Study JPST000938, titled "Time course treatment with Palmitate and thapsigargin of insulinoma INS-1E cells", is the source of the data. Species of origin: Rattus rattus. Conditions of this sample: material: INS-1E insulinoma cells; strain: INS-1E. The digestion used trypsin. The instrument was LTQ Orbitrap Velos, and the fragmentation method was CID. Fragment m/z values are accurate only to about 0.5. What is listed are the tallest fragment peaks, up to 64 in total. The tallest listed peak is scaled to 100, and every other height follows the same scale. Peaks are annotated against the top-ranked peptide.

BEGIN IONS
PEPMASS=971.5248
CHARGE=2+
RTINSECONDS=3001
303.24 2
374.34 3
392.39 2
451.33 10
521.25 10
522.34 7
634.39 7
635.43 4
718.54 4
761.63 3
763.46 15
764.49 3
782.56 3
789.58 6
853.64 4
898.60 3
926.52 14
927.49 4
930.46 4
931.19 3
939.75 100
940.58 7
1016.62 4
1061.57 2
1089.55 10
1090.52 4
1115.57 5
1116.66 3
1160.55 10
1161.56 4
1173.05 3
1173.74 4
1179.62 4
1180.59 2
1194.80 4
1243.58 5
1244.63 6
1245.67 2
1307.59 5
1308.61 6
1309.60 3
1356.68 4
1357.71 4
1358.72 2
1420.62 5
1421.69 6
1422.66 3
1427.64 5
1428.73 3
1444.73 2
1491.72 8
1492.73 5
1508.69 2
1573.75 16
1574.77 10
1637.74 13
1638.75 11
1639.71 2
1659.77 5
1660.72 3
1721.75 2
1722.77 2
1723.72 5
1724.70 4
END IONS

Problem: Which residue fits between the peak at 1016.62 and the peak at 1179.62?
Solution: That is a gap of 163.00, so it matches tyrosine (Y) (residue mass 163.06).

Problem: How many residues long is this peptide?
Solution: Residue count: 11.

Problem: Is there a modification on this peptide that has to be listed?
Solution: Yes, specifically an iTRAQ 8-plex tag on the N-terminus, oxidation on M8 and an iTRAQ 8-plex tag on K11.

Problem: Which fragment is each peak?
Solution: y1 +K[+304.2054] 451.33, y2 +A 522.34, y3 +L 635.43, y4 +M[+15.9949] 782.56, y5 +A 853.64, y6 +Y 1016.62, y7 +Y 1179.62, y8 +E 1308.61, y9 +I 1421.69, b2 +[+304.2054]-SE 521.25, b3 +I 634.39, b4 +E 763.46, b5 +Y 926.52, b6 +Y 1089.55, b7 +A 1160.55, b8 +M[+15.9949] 1307.59, b9 +L 1420.62, b10 +A 1491.72, a6 1061.57, b5 M+1 927.49, b6 M+1 1090.52, b7 M+1 1161.56, y7 M+1 1180.59, y8 M+1 1309.60, y9 M+1 1422.66, b10 M+1 1492.73

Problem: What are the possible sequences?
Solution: [+304.2054]-SEIEYYAM[+15.9949]LAK[+304.2054], probability 99%

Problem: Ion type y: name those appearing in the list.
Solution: y1, y2, y3, y4, y5, y6, y7, y8 and y9.